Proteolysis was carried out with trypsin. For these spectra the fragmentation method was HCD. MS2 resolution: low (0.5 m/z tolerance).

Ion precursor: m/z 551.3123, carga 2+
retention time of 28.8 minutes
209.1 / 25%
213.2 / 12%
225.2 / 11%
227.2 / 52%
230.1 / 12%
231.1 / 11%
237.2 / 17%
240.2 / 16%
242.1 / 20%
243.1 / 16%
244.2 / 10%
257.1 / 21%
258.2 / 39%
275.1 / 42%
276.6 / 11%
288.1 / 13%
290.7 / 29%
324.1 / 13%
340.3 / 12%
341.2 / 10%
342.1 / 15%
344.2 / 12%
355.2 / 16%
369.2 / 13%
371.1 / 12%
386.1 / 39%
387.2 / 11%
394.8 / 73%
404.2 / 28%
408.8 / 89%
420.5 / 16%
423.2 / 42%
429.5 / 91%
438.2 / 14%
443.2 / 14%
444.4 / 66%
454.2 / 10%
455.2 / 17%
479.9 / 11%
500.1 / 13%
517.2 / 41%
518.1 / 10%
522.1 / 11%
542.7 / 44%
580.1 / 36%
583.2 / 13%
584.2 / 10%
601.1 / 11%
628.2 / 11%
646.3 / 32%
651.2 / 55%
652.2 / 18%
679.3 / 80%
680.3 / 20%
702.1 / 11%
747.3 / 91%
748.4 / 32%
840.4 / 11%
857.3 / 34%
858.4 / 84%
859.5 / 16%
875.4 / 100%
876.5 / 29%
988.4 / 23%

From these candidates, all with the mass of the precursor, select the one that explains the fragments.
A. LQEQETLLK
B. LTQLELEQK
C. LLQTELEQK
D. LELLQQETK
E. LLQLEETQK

LLQTELEQK, listed as C. Per candidate, the matched b and y ions number 4 for A, 7 for B, 11 for C, 3 for D and 7 for E.

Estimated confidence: 0.99
Identified fragments:
209.1	b2-H2O
227.2	b2
257.1	y2-H2O
275.1	y2
355.2	b3
404.2	y3
438.2	b4-H2O or y7^2
517.2	y4
518.1	y4+i
628.2	y5-H2O
646.3	y5
747.3	y6
748.4	y6+i
875.4	y7
876.5	y7+i
988.4	y8